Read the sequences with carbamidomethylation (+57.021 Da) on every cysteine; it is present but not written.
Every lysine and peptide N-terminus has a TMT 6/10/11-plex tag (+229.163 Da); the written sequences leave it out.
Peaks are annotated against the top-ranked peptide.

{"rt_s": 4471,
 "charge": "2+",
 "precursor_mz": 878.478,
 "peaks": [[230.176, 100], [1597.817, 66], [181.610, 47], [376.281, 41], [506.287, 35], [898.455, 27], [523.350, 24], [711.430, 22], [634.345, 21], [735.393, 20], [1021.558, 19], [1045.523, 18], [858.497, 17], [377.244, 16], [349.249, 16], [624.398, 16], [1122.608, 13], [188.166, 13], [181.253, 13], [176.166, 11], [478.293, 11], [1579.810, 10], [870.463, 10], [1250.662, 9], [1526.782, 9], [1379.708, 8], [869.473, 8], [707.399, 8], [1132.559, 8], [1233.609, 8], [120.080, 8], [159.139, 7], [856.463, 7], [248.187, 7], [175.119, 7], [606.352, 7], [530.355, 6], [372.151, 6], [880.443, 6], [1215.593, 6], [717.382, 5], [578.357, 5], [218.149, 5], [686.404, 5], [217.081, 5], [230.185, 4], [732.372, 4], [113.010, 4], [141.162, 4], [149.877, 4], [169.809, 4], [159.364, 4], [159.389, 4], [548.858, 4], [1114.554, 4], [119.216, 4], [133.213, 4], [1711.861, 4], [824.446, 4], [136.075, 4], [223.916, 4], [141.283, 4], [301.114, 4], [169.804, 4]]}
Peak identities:
  376.281 y1
  523.350 y2
  624.398 y3
  711.430 y4
  858.497 y5
  1021.558 y6
  1122.608 y7
  1250.662 y8
  1379.708 y9
  377.244 b1
  506.287 b2
  634.345 b3
  735.393 b4
  898.455 b5
  1045.523 b6
  1132.559 b7
  1233.609 b8
  717.382 b4-18
  880.443 b5-18
  1114.554 b7-18
  1215.593 b8-18
  349.249 a1
  478.293 a2
  606.352 a3
  707.399 a4
  870.463 a5
  869.473 precursor-18^2
  120.080 imm F
  136.075 imm Y
Plausible peptides:
1. FEQTYFSTFK (prob. 0.99)
Chemical formula: C79[13C]8H124N14[15N]2O22; Calculated mass: 1754.9285 Da; Share of listed intensity explained: 51%; Bonds covered: 9 of 9; From protein: Acetyl-coenzyme A synthetase (acs, Q8X5T5); Position in protein: 484-493; Protein's organism: Escherichia coli; Measured neutral mass: 1754.941 Da

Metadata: The sample comes from Escherichia coli. Sample conditions: strain: DH5-alpha; material: cell lysate digest; medium: LB broth. The peptides come from proteins digested with trypsin. Spectra from Orbitrap Fusion, fragmentation method HCD.